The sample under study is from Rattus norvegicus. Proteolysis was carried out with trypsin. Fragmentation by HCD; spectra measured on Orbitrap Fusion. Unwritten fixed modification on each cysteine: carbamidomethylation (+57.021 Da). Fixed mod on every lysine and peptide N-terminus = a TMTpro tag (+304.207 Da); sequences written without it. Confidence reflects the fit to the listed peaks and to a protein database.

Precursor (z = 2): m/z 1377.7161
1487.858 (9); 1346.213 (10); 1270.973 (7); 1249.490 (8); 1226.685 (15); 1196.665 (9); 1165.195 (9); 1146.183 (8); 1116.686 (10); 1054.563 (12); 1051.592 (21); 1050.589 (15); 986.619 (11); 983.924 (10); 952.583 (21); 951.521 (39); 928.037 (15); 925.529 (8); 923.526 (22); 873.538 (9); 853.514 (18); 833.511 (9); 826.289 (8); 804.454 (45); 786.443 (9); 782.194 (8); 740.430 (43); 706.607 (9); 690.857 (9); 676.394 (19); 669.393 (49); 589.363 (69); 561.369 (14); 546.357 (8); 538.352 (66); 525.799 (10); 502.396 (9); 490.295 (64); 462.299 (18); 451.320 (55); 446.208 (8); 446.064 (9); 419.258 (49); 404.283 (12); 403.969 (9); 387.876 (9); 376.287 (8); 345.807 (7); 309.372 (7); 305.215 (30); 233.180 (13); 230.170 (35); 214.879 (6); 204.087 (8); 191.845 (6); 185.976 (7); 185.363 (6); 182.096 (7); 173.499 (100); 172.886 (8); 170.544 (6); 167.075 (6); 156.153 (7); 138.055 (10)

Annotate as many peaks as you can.
305.215 -> whole tag, 419.258 -> b1, 451.320 -> y1, 462.299 -> a2, 490.295 -> b2, 538.352 -> y2, 561.369 -> a3, 589.363 -> b3, 669.393 -> y3, 676.394 -> b4, 740.430 -> y4, 786.443 -> b5-H2O, 804.454 -> b5, 853.514 -> y5, 923.526 -> a6, 951.521 -> b6, 952.583 -> y6, 1050.589 -> b7

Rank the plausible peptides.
{"NAVSQFVSSM[Oxidation]SASADVLAMSK": 0.99}

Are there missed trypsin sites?
No.